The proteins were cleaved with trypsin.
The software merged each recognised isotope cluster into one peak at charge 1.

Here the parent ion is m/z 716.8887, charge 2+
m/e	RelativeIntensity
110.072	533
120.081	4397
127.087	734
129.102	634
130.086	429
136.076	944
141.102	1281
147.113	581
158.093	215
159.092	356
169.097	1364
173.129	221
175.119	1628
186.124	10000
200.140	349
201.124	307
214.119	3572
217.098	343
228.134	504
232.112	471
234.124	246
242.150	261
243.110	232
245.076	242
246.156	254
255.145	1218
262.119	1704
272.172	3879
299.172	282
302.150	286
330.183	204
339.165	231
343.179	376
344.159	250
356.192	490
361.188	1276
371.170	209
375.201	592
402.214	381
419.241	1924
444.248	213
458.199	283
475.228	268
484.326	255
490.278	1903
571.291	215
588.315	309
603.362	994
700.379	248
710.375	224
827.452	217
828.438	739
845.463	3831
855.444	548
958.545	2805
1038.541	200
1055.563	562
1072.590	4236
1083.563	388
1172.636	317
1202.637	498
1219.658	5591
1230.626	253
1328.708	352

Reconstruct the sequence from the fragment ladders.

With m/z 716.8887 and charge 2+, the precursor has a neutral mass of 1431.763 Da.

The y ladder begins at 19.018 (water plus a proton) and is read from the C-terminus:
y1 175.119: +156.101 = R
y2 272.172: +97.053 = P
y3 419.241: +147.069 = F
y4 490.278: +71.037 = A
y5 603.362: +113.084 = L/I
y7 845.463: +242.101 = possibly N + Q (order not shown)
y8 958.545: +113.082 = L/I
y9 1072.590: +114.045 = N
y10 1219.658: +147.068 = F
Whole peptide (MH+) minus the last y ion: 213.11 = possibly G + R, or N + V (order not shown)

b ladder as read from the N-terminus, with a proton (1.007) as the base:
b2 214.119: +213.112 = possibly G + R, or N + V (order not shown)
b3 361.188: +147.069 = F
b4 475.228: +114.040 = N
b5 588.315: +113.087 = L/I

Partial sequence: [213.112]FNL[242.101]LAFPR. I and L are not distinguished.

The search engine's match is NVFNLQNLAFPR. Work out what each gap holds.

The gap of 213.112 is NV, calculated 213.111.
The gap of 242.101 is QN, calculated 242.102.
Whole peptide: calculated 1431.762 Da, measured 1431.763.

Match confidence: 99%
Marked peaks:
  175.119 y1
  272.172 y2
  419.241 y3
  490.278 y4
  603.362 y5
  845.463 y7
  958.545 y8
  1072.590 y9
  1219.658 y10
  214.119 b2
  361.188 b3
  475.228 b4
  588.315 b5
  158.093 y1-NH3
  255.145 y2-NH3
  402.214 y3-NH3
  700.379 y6-NH3
  828.438 y7-NH3
  1055.563 y9-NH3
  1202.637 y10-NH3
  343.179 b3-H2O
  344.159 b3-NH3
  458.199 b4-NH3
  571.291 b5-NH3
  186.124 a2
  200.140 internal NL-CO
  228.134 internal NL
  234.124 internal FN-CO
  242.150 internal LQ
  243.110 internal QN
  262.119 internal FN
  299.172 internal NLA
  356.192 internal NLQ
  375.201 internal FNL
  120.081 immonium F